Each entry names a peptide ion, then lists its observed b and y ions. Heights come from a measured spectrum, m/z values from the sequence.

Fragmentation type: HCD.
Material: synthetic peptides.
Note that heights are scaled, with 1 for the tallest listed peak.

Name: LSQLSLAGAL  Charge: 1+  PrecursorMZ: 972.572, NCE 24
201.123 = 0.006 "b2", 203.139 = 0.003 "y2", 260.160 = 0.010 "y3", 329.182 = 0.130 "b3", 331.198 = 0.025 "y4", 442.266 = 0.135 "b4", 444.282 = 0.111 "y5", 529.298 = 0.197 "b5",
531.314 = 0.199 "y6", 642.382 = 0.406 "b6", 644.398 = 0.097 "y7", 713.419 = 0.762 "b7", 770.441 = 0.338 "b8", 772.456 = 0.077 "y8", 841.478 = 1.000 "b9", 859.488 = 0.016 "y9"

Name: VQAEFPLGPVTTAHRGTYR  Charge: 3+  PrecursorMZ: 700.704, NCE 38
175.119 = 0.385 "y1", 228.134 = 0.398 "b2", 299.171 = 0.202 "b3", 338.182 = 0.093 "y2", 496.251 = 0.068 "y4", 629.836 = 0.071 "y11++", 658.347 = 0.324 "y12++", 714.889 = 0.128 "y13++",
763.415 = 1.000 "y14++", 836.950 = 0.373 "y15++", 901.471 = 0.245 "y16++", 936.989 = 0.418 "y17++", 1062.544 = 0.078 "y9"

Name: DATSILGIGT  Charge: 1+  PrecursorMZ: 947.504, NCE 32
177.087 = 0.104 "y2", 187.071 = 0.177 "b2", 288.119 = 0.583 "b3", 375.151 = 0.526 "b4", 488.235 = 0.668 "b5", 601.319 = 0.323 "b6", 658.341 = 1.000 "b7", 771.425 = 0.165 "b8"

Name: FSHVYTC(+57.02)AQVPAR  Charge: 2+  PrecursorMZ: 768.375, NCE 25
175.119 = 0.012 "y1", 343.209 = 0.243 "y3", 372.167 = 0.414 "b3", 442.277 = 0.061 "y4", 471.235 = 0.353 "b4", 570.336 = 0.021 "y5", 634.298 = 0.151 "b5", 641.373 = 0.060 "y6",
651.325 = 0.705 "y11++", 694.841 = 0.115 "y12++", 735.346 = 0.076 "b6", 801.404 = 0.146 "y7", 895.377 = 0.017 "b7", 902.451 = 0.332 "y8", 966.414 = 0.017 "b8", 1065.515 = 1.000 "y9",
1094.472 = 0.075 "b9", 1164.583 = 0.379 "y10", 1193.541 = 0.181 "b10"

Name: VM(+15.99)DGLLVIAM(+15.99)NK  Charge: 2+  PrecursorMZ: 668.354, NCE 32
147.113 = 0.067 "y1", 247.111 = 0.582 "b2", 261.156 = 0.331 "y2", 362.138 = 0.311 "b3", 408.191 = 0.458 "y3", 419.159 = 0.361 "b4", 479.228 = 1.000 "y4", 532.244 = 0.241 "b5",
592.312 = 0.960 "y5", 618.820 = 0.030 "y11++", 645.328 = 0.193 "b6", 691.381 = 0.802 "y6", 744.396 = 0.070 "b7", 804.465 = 0.729 "y7", 857.480 = 0.010 "b8", 917.549 = 0.104 "y8",
928.517 = 0.007 "b9", 974.570 = 0.197 "y9", 1075.553 = 0.006 "b10", 1089.597 = 0.524 "y10", 1236.633 = 0.025 "y11"

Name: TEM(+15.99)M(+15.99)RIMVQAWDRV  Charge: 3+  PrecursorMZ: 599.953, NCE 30
118.086 = 0.171 "y1", 231.098 = 0.514 "b2", 274.187 = 0.155 "y2", 389.214 = 0.221 "y3", 463.201 = 0.268 "b7++", 575.294 = 0.405 "y4", 646.331 = 0.824 "y5", 710.863 = 0.440 "y11++",
774.389 = 0.378 "y6", 784.381 = 1.000 "y12++", 848.902 = 0.177 "y13++", 873.458 = 0.266 "y7"

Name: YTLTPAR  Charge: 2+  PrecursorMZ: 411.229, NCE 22
175.119 = 0.045 "y1", 246.156 = 0.004 "y2", 265.118 = 0.343 "b2", 279.174 = 0.012 "y5++", 329.698 = 0.019 "y6++", 343.209 = 0.256 "y3", 378.202 = 0.008 "b3", 444.257 = 0.350 "y4",
479.250 = 0.032 "b4", 557.341 = 1.000 "y5", 658.388 = 0.295 "y6"